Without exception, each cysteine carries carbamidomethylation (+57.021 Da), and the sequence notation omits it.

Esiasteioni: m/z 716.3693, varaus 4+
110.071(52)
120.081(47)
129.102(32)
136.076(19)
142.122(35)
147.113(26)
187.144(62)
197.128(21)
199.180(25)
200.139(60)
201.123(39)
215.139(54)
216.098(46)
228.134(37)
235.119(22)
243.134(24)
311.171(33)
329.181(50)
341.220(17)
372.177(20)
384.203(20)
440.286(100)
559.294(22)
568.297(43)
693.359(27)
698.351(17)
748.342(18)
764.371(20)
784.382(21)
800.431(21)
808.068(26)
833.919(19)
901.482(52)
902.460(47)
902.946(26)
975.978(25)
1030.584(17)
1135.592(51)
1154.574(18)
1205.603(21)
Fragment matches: y4 (440.29), a2 (187.14), internal-NL-28 (200.14), b2 (215.14), immonium H (110.07), y8 (901.48), y10 (1135.59), b3 (329.18), immonium F (120.08), internal-TN (216.10), y10^2 (568.30), internal-NL (228.13), b3-18 (311.17), y1-18 (129.10), y1 (147.11), y17^2 (975.98), internal-LE (243.13), y10-18^2 (559.29), internal-PH (235.12), y7 (800.43), b2-18 (197.13), y14^2 (784.38), internal-LEE (372.18), internal-VFH (384.20), y15^2 (833.92), internal-NLL (341.22)
Interpretation: LTNLLEEVFHVMETAPHTMTQPPVK
Reliability: very strong, 99%
Modified residues: none
Mass error: +0.9 ppm
Share of listed intensity explained: 73%
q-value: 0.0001
Source protein: Protein virilizer homolog (Virma, A2AIV2)
Organism: Mus musculus
Observed mass: 2861.448 Da

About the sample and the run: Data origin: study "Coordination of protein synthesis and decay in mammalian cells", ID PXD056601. The biological source of the sample is Mus musculus. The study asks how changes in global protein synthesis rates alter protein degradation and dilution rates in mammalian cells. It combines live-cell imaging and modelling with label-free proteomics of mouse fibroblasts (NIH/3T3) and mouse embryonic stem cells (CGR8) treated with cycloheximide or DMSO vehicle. Proteolysis was carried out with trypsin. Fragmentation: HCD; instrument: Orbitrap Exploris 480.